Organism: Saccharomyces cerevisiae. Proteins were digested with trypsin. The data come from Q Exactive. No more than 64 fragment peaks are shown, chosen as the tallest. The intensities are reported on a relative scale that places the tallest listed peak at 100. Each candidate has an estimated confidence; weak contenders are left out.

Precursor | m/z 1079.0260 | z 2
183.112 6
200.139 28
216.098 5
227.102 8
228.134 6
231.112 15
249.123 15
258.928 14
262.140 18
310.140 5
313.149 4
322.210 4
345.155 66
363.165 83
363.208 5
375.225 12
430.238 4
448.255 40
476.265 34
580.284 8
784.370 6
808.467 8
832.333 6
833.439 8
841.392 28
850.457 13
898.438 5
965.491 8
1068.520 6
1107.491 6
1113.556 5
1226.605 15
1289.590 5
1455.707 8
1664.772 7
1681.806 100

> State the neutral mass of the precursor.
Result 2156.037 Da; calc: (m/z − 1.00728) × 2.

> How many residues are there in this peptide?
A total of 18 residues.

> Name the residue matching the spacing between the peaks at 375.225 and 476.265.
Between the peaks lies a gap of 101.040, matching threonine (T), for which the residue mass is 101.048.

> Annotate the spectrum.
y2 +DK: 262.140
y3 +I: 375.225
y4 +T: 476.265
y7 +QFV: 850.457
y8 +D: 965.491
y10 +NF: 1226.605
y12 +TQ: 1455.707
y14^2 +PE: 841.392
b2 +FT: 249.123
b3 +N: 363.165
b14: 1681.806
y7-17: 833.439
y13-17^2: 784.370
b2-18: 231.112
b3-18: 345.155
b11-18: 1289.590
b14-17: 1664.772
internal-NI-28: 200.139
internal-TN: 216.098
internal-PE: 227.102
internal-NI: 228.134

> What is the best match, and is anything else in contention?
FTNIPETQNFDQFVTIDK (0.99)

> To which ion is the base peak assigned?
Peak at m/z 1681.806, assigned b14: the first 14 residues (FTNIPETQNFDQFV), charge 1+.

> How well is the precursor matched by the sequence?
The error is -2.4 ppm relative to the theoretical m/z of 1079.0286.

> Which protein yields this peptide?
Anion/proton exchange transporter GEF1 (GEF1, P37020), residues 24 to 41.